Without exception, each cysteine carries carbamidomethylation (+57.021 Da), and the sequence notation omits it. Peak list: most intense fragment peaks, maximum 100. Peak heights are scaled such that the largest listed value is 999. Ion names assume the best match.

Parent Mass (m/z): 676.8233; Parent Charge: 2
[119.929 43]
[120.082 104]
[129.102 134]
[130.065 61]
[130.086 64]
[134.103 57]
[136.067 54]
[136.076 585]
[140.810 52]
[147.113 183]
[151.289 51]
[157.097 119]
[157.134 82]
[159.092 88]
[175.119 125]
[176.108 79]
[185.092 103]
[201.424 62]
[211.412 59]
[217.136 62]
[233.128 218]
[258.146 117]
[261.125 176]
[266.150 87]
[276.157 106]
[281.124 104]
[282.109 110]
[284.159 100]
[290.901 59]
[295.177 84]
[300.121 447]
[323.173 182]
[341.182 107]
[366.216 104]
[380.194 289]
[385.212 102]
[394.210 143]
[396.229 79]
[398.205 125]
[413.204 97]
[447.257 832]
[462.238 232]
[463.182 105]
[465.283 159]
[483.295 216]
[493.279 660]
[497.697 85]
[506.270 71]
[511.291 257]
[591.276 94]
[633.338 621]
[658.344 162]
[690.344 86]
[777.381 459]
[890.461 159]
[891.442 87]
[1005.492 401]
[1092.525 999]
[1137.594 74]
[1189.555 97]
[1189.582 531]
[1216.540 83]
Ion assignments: 1092.525 y9; 136.076 immonium Y; 1189.582 y10; 777.381 y6; 300.121 int PSD; 1005.492 y8; 380.194 y6-H2O++; 462.238 y3; 233.128 a2; 147.113 y1; 261.125 b2; 890.461 y7; 129.102 y1-H2O; 157.097 int PS-CO; 258.146 y2-H2O; 282.109 int PSD-H2O; 276.157 y2; 463.182 b4; 185.092 int PS; 413.204 int PSDI; 591.276 y4; 159.092 immonium W; 690.344 y5; 130.086 y1-NH3
Best candidate: YPSDISVEWEK
ID confidence: 99%
Mods: none | Matched intensity: 51% | Measured neutral mass: 1351.632 Da | Specificity: one end was not made by the enzyme

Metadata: Organisms in this study: Homo sapiens and Mus musculus. Anti-WSB2 or IgG immunoprecipitation with Protein A Dynabeads, SDS elution, SDS-PAGE, in-gel reduction, alkylation and trypsin digestion, C18 StageTip cleanup; Orbitrap Fusion Lumos HCD, label-free quantification. The sample: material: spermatogonia cell line lysate; treatment: control IgG pull-down. Digestion was done with trypsin. Acquisition was done on Orbitrap Fusion Lumos. These are deconvoluted peaks, so an ion of higher charge, the precursor included, can appear at its 1+ m/z.